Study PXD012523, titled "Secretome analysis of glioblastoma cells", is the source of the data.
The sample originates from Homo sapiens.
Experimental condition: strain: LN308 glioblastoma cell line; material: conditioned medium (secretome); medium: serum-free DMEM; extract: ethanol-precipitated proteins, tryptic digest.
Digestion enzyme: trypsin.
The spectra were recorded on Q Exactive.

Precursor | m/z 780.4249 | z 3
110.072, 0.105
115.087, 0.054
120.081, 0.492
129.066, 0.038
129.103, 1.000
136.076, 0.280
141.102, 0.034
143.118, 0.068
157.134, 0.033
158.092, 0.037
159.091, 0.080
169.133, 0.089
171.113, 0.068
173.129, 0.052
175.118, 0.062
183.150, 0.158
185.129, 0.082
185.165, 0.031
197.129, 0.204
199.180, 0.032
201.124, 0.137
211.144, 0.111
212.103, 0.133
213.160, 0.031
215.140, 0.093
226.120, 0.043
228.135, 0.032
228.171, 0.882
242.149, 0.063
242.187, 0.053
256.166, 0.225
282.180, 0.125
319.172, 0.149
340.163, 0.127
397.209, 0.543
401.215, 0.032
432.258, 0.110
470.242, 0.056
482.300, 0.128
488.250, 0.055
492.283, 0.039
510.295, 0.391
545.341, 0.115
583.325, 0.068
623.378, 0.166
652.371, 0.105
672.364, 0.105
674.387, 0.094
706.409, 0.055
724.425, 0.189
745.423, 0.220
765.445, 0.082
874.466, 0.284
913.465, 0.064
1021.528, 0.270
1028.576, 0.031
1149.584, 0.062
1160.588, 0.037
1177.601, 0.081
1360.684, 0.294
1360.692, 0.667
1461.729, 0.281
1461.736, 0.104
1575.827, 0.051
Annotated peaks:
129.10 → a1
228.17 → a2
397.21 → int. PLAD
120.08 → Imm-F
510.30 → int. PLADI
1360.68 → y12
874.47 → y8
1021.53 → y9
256.17 → b2
745.42 → y7
197.13 → int. VP
623.38 → int. PLADII
183.15 → int. PL-CO
319.17 → y3
201.12 → int. LS
212.10 → int. PN
340.16 → int. PNQ
282.18 → int. PLA
545.34 → y5
211.14 → int. PL
432.26 → y4
652.37 → b6
1461.74 → y13
674.39 → y6
215.14 → int. IT
169.13 → int. VP-CO
765.45 → b7
185.13 → int. LA
175.12 → y1
1149.58 → y10
173.13 → int. LS-CO
158.09 → y1-NH3
157.13 → int. LA-CO
Suggested sequence: [+57.0215]-VVPLADIITPNQFEAELLSGR - 70%